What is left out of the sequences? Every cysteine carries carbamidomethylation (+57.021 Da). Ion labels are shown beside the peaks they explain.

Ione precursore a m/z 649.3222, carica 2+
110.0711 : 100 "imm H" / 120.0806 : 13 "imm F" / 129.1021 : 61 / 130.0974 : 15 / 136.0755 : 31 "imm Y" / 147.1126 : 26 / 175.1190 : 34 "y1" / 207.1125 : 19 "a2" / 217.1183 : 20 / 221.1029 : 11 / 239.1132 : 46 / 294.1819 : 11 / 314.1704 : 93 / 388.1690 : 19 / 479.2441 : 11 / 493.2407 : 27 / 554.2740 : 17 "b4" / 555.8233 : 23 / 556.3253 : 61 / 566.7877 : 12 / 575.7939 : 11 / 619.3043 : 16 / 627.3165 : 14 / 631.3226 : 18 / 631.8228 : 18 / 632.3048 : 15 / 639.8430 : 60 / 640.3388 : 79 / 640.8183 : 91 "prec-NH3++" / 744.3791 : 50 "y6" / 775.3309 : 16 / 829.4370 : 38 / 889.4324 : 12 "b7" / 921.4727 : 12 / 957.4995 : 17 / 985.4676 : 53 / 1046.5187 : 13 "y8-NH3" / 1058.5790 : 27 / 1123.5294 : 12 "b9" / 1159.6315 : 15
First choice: AYYRPTHFSR
Assignment confidence: 90%
Next best: none
Molecular formula: C60H84N18O15
Calculated mass: 1296.6364 Da
Share of listed intensity explained: 32%
Cleavages seen: 3 of 9

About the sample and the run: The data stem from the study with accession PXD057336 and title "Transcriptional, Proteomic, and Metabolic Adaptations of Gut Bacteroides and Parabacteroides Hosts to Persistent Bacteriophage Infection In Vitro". Protein cleavage by trypsin. Instrument: Orbitrap Exploris 480; fragmentation: HCD.